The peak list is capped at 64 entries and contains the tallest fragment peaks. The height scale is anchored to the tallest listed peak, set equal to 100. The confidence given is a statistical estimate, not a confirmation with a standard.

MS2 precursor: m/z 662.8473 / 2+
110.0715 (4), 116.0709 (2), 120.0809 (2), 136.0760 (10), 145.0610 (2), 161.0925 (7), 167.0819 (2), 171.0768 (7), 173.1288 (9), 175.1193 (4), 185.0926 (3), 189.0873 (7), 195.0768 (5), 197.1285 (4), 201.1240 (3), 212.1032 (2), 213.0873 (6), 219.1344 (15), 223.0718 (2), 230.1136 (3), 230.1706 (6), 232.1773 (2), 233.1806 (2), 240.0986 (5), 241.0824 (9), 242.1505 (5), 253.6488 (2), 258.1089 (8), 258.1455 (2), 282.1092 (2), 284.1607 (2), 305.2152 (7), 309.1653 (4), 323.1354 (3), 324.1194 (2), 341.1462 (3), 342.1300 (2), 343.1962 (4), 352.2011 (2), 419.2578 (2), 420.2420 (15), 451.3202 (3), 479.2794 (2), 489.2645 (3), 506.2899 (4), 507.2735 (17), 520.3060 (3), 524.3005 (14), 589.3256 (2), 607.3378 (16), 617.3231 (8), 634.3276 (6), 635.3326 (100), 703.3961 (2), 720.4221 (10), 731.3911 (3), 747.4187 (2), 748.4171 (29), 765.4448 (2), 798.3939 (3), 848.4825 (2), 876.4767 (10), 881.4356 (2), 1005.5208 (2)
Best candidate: (+304.21)-DSQIQETSI
Match probability: 99%
Modifications: a TMTpro tag on the N-terminus; Theoretical neutral mass: 1323.6843 Da; Source protein: Microtubule-associated protein 4 (MAP4, P27816); Residues: 1144-1152; Measured neutral mass: 1323.680 Da; Termini: one end was not made by the enzyme
Peak labels: 219.13 y(2), 420.24 b(1), 507.27 b(2), 635.33 b(3), 748.42 b(4), 876.48 b(5), 1005.52 b(6), 201.12 y(2)-H2O, 489.26 b(2)-H2O, 617.32 b(3)-H2O, 731.39 b(4)-NH3, 479.28 a(2), 607.34 a(3), 720.42 a(4), 848.48 a(5), 161.09 internal TS-CO, 171.08 internal TS-H2O, 189.09 internal TS, 230.11 internal QE-CO, 240.10 internal QE-H2O, 242.15 internal QI, 258.11 internal QE, 305.22 cleaved tag

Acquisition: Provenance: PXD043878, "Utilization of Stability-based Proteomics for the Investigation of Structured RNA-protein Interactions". Species sampled: Homo sapiens. Sample details: strain: LNCaP; material: nuclear lysate. The digest was prepared with trypsin. The fragmentation method was HCD, and the measurements were made on Orbitrap Exploris 480.